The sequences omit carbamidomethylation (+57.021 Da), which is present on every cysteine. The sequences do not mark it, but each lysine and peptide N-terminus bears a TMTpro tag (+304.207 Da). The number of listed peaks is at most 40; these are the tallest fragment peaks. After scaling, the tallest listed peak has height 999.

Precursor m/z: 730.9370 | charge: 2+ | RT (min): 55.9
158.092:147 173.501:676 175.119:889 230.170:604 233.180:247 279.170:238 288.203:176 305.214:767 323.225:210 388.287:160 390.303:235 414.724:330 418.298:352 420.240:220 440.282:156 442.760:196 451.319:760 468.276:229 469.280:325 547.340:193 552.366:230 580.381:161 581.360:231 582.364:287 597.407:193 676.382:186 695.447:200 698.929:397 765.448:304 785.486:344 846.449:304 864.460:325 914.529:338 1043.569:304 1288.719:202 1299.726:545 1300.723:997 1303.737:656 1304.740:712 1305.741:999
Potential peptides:
1. IEETSPIVLR | 0.99
Modifications: only the fixed ones; Calculated monoisotopic mass: 1459.8571 Da; Precursor error: +1.6 ppm; Intensity explained: 33%; Bond coverage: 6 of 9; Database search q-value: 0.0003; Protein: Family with sequence similarity 78, member B (Fam78b, A0A8I6AGD7); Location: 34-43; Precursor neutral mass: 1459.859 Da
Fragment annotation: 158.092 y1-NH3+, 175.119 y1+, 288.203 y2+, 305.214 whole tag, 390.303 a1+, 418.298 b1+, 547.340 b2+, 580.381 y5-NH3+, 597.407 y5+, 676.382 b3+, 785.486 y7+, 846.449 b5-H2O+, 864.460 b5+, 914.529 y8+, 1043.569 y9+

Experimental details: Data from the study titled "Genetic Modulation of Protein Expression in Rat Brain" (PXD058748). Sample from Rattus norvegicus. Experimental condition: material: whole brain. The peptides come from proteins digested with trypsin. Measured on Orbitrap Fusion (HCD).